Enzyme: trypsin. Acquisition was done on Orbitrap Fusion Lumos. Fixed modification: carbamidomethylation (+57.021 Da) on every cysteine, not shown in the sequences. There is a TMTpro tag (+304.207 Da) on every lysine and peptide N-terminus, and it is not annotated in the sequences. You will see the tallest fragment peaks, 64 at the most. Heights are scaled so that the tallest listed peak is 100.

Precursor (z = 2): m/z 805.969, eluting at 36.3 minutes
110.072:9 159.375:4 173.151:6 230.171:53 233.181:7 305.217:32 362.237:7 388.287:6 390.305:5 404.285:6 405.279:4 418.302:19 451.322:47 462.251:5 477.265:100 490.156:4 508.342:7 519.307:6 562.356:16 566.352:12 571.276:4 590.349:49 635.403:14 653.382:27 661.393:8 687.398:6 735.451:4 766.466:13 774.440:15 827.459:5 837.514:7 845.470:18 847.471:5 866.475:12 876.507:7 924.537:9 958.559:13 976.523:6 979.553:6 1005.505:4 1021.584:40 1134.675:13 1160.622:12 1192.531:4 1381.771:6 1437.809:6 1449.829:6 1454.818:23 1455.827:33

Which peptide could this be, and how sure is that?
  GDLPSALSDK: 99%

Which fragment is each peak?
451.32 y1; 566.35 y2; 653.38 y3; 766.47 y4; 837.51 y5; 924.54 y6; 1021.58 y7; 1134.68 y8; 362.24 b1; 477.27 b2; 590.35 b3; 687.40 b4; 774.44 b5; 845.47 b6; 958.56 b7; 1160.62 b9; 827.46 b6-H2O; 562.36 a3; 571.28 internal PSALSD; 305.22 cleaved tag